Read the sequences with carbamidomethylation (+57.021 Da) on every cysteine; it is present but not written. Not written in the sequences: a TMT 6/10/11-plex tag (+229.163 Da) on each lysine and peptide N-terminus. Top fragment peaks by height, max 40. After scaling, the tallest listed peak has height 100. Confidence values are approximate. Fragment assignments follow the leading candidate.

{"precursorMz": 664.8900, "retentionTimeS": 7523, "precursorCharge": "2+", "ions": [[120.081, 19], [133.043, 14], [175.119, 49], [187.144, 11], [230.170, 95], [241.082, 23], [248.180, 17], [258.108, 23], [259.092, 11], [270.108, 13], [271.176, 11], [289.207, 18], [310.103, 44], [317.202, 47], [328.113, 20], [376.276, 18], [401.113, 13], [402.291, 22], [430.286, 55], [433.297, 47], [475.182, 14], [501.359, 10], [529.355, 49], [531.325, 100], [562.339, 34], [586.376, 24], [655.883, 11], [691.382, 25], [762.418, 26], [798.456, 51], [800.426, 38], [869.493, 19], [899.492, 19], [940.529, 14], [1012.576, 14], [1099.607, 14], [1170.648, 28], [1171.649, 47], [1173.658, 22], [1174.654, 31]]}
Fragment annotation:
y1 +R	175.119
y5	531.325
y8 +GPD	800.426
y9 +V	899.492
y10 +L	1012.576
b1 +S	317.202
b2 +L	430.286
b3 +V	529.355
b4 +G	586.376
b6 +PD	798.456
b7 +A	869.493
b8 +A	940.529
y2-NH3	271.176
a1	289.207
a2	402.291
a3	501.359
precursor-H2O^2	655.883
DAA internal	258.108
GPD internal	270.108
cleaved tag	230.170
Best hit: SLVGPDAATIR (99%)
Molecular formula: C55[13C]4H102N15[15N]O18 | Monoisotopic mass: 1327.7663 Da | Explained intensity: 59% | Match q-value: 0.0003 | From protein: Envoplakin (EVPL, Q92817) | Precursor neutral mass: 1327.765 Da

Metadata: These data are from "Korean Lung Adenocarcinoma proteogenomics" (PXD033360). Sample organism: Homo sapiens. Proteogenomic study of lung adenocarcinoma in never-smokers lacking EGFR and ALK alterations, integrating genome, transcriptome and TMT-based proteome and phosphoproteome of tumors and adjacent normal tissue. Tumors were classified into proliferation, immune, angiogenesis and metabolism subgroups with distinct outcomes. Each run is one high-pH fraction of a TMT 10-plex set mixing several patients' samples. Experimental condition: material: lung tissue; clinical group: never-smoker lung adenocarcinoma without EGFR or ALK alteration; extract: tryptic peptides, high-pH reversed-phase fraction, global proteome; fraction: 20. The sample was digested using trypsin. Mass spectrometer Q Exactive, fragmentation HCD.